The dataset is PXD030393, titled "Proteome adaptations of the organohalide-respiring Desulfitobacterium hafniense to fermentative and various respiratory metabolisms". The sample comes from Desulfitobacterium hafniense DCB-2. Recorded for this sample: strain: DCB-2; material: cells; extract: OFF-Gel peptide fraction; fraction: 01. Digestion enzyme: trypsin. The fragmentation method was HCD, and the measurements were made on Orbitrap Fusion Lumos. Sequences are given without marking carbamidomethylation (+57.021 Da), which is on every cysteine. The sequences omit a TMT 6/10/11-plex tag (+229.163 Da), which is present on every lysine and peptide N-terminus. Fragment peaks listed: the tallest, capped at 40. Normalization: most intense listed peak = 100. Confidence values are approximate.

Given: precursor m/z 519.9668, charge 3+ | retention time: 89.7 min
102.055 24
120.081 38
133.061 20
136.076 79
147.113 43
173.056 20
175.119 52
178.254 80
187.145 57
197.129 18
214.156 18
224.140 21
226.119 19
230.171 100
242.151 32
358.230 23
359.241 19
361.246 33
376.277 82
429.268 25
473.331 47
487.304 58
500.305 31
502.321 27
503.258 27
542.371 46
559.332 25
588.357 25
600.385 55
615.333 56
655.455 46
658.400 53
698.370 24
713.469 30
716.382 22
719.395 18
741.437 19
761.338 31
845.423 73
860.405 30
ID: QAADTELLQAIR
Estimated probability: 99%
Modifications: only the fixed ones | Elemental formula: C64[13C]4H117N18[15N]O22 | Calculated monoisotopic mass: 1556.8725 Da | Error: +3.9 ppm | Share of listed intensity explained: 38% | Cleavages seen: 10 of 11 | Protein match: Stage 0 sporulation protein A homolog (Dhaf_1230, B8G172)
Peak identities: 102.06 imm E, 175.12 y1, 230.17 intact tag, 358.23 b1, 359.24 y3, 429.27 b2, 487.30 y4, 500.31 b3, 600.39 y5, 615.33 b4, 698.37 b5-H2O, 713.47 y6, 716.38 b5, 845.42 b6